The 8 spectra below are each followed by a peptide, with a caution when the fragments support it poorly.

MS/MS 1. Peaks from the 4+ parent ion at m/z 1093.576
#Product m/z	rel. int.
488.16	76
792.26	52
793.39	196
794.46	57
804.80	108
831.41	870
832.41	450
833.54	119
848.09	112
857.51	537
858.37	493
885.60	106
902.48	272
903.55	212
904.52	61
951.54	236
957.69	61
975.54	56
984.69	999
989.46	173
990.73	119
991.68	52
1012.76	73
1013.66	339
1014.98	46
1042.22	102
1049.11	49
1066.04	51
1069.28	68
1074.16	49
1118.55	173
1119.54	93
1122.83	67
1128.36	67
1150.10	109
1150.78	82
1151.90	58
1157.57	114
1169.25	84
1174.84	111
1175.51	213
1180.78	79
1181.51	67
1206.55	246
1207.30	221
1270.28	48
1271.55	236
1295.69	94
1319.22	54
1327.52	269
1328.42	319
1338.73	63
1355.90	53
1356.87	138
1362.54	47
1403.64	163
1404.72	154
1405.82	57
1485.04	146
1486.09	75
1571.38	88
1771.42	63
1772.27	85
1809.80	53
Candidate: unidentified

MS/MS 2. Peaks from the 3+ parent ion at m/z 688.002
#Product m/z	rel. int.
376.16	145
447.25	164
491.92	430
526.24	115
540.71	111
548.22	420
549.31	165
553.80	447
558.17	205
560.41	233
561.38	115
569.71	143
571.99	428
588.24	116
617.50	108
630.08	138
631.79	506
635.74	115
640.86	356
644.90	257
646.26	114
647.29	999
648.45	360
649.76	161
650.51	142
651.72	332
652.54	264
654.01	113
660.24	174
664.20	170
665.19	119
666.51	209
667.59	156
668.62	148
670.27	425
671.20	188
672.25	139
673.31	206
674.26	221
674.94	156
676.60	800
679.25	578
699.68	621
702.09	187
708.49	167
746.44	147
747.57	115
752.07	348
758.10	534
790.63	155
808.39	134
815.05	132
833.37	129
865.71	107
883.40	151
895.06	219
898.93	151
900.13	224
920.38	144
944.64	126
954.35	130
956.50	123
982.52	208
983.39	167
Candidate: no peptide assigned

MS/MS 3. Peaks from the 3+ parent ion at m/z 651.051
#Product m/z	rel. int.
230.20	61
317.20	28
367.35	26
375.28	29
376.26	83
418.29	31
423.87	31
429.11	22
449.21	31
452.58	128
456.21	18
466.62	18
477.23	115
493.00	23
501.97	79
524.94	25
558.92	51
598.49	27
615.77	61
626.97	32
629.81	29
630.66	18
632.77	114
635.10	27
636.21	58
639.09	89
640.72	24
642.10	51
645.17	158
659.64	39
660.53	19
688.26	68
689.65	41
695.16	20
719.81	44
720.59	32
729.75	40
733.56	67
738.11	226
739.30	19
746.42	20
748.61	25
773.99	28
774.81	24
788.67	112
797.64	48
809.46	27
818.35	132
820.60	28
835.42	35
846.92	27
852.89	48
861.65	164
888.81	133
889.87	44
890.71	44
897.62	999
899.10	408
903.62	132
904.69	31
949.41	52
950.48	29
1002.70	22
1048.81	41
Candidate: (tmt)-SC(cam)PNFNVGIK(tmt)K(tmt) (near certain)
Mods: a TMT 6/10/11-plex tag on the N-terminus, carbamidomethylation on C2, a TMT 6/10/11-plex tag on K10 and a TMT 6/10/11-plex tag on K11
Intensity explained: 36%
Cleavages seen: 8 of 10
Taxon: Saccharomyces cerevisiae
Explained peaks:
* 317.20 = b1
* 376.26 = y1
* 418.29 = b5++
* 449.21 = a2
* 452.58 = y4++
* 477.23 = b2
* 501.97 = y5++
* 558.92 = y6++
* 632.77 = y7++
* 645.17 = p-H2O+++
* 688.26 = b4
* 733.56 = y2
* 738.11 = y9++
* 788.67 = b10++
* 818.35 = y10++ or b5-NH3
* 835.42 = b5
* 903.62 = y4
* 904.69 = y4 M+1
* 949.41 = b6
* 950.48 = b6 M+1
* 1002.70 = y5

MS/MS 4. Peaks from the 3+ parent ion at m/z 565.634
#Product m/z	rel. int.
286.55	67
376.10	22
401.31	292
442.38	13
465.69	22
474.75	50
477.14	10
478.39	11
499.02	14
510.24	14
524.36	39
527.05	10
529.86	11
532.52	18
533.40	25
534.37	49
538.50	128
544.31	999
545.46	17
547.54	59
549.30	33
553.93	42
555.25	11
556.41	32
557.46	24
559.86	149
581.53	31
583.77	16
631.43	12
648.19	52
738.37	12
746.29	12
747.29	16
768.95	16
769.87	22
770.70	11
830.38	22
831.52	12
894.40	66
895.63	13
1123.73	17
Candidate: (tmt)-RADNDM(ox)VNGTK(tmt) (near certain)
Mods: a TMT 6/10/11-plex tag on the N-terminus, oxidation on M6 and a TMT 6/10/11-plex tag on K11
Intensity explained: 74%
Cleavages seen: 6 of 10
Taxon: Saccharomyces cerevisiae
Explained peaks:
* 286.55 = b3++
* 376.10 = y1
* 401.31 = b5++
* 465.69 = b6-H2O++
* 474.75 = b6++
* 524.36 = b7++
* 534.37 = y3
* 544.31 = a3
* 559.86 = p-H2O+++
* 581.53 = b8++
* 648.19 = y4
* 894.40 = y6

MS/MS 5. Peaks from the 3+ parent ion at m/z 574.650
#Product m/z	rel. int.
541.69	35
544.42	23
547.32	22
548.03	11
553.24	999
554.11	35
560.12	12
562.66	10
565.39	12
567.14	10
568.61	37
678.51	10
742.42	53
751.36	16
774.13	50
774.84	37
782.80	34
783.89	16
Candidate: unidentified

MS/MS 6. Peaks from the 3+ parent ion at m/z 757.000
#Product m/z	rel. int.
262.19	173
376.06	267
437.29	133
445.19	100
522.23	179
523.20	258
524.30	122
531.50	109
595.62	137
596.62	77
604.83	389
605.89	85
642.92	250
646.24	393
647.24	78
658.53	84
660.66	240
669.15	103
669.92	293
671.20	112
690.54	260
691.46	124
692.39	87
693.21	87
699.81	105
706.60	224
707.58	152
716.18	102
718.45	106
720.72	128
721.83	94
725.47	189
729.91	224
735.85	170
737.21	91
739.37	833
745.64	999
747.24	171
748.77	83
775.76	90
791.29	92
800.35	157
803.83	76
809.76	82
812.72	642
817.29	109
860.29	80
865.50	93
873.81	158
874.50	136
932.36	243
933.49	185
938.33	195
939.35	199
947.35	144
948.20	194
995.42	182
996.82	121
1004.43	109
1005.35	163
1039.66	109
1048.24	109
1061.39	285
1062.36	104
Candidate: (tmt)-GSAGGSPM(ox)GGGFEDM(ox)FFNSR (near certain)
Mods: a TMT 6/10/11-plex tag on the N-terminus, oxidation on M8 and oxidation on M15
Intensity explained: 33%
Cleavages seen: 8 of 19
Taxon: Saccharomyces cerevisiae
Explained peaks:
* 262.19 = y2 or y4++
* 376.06 = y3
* 445.19 = b3
* 523.20 = y4
* 524.30 = y4 M+1
* 604.83 = b12++
* 646.24 = b6
* 647.24 = b6 M+1
* 669.15 = b13++
* 800.35 = b15++ or y6-NH3
* 812.72 = y14++
* 817.29 = y6
* 873.81 = b16++
* 932.36 = y7
* 933.49 = y7 M+1
* 947.35 = b9 or b17++
* 1004.43 = b10
* 1061.39 = y8 or b11

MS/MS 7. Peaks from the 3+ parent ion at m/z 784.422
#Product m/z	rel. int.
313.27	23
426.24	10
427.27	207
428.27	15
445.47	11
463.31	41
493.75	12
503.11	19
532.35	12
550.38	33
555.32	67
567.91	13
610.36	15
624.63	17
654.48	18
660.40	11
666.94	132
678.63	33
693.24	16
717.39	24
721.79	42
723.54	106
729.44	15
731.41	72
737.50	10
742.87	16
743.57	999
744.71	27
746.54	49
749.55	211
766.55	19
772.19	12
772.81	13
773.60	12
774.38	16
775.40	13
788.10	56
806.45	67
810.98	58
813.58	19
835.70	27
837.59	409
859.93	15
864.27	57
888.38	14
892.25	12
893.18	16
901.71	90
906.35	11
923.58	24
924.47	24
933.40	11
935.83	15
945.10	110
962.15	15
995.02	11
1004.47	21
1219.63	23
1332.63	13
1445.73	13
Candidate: none found

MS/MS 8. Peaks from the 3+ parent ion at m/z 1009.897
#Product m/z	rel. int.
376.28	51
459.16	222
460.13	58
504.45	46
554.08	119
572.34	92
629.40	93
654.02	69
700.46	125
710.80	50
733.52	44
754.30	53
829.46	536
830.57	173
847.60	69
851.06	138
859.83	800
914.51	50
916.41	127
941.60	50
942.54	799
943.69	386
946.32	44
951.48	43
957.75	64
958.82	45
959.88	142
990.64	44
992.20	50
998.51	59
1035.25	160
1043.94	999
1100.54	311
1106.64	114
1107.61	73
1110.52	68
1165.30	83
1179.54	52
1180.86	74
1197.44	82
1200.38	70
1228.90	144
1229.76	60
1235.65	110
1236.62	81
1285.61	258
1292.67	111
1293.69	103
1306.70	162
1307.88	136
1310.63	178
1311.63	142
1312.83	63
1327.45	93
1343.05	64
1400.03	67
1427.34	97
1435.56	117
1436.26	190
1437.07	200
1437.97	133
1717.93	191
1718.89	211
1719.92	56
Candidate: (tmt)-NDLGAEIPASLPNSLAEVC(cam)NK(tmt)K(tmt) (near certain)
Mods: a TMT 6/10/11-plex tag on the N-terminus, carbamidomethylation on C19, a TMT 6/10/11-plex tag on K21 and a TMT 6/10/11-plex tag on K22
Intensity explained: 79%
Cleavages seen: 17 of 21
Taxon: Saccharomyces cerevisiae
Explained peaks:
* 376.28 = y1
* 459.16 = b2
* 460.13 = b2 M+1
* 504.45 = y4++
* 554.08 = y5++
* 572.34 = b3
* 629.40 = b4
* 654.02 = y7++
* 700.46 = b5
* 733.52 = y2
* 829.46 = b6
* 830.57 = b6 M+1
* 847.60 = y3
* 859.83 = y11++
* 914.51 = a7
* 916.41 = y12++
* 942.54 = b7
* 943.69 = b7 M+1
* 959.88 = y13++
* 990.64 = y4-NH3
* 1043.94 = y15++
* 1100.54 = y16++
* 1106.64 = y5
* 1107.61 = y5 M+1
* 1110.52 = b9
* 1179.54 = b10-H2O
* 1197.44 = b10
* 1200.38 = y18++
* 1228.90 = y19++
* 1235.65 = y6
* 1236.62 = y6 M+1
* 1285.61 = y20++
* 1292.67 = b11-H2O
* 1293.69 = b11-H2O M+1
* 1306.70 = y7
* 1307.88 = y7 M+1
* 1310.63 = b11
* 1311.63 = b11 M+1
* 1343.05 = y21++
* 1717.93 = y11
* 1718.89 = y11 M+1

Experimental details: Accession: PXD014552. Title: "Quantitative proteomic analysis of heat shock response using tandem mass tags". The sample under study is from Saccharomyces cerevisiae. Reduction (TCEP), alkylation (iodoacetamide), chloroform-methanol cleanup, trypsin digestion, Sep-Pak desalting, TMT 2-plex labelling, basic-pH C18 fractionation into super-fractions, nano-LC C18 on Orbitrap Fusion/Lumos with CID MS2 ion trap and SPS-HCD MS3 (multinotch). The fragment scans are low resolution (about ±0.5 m/z).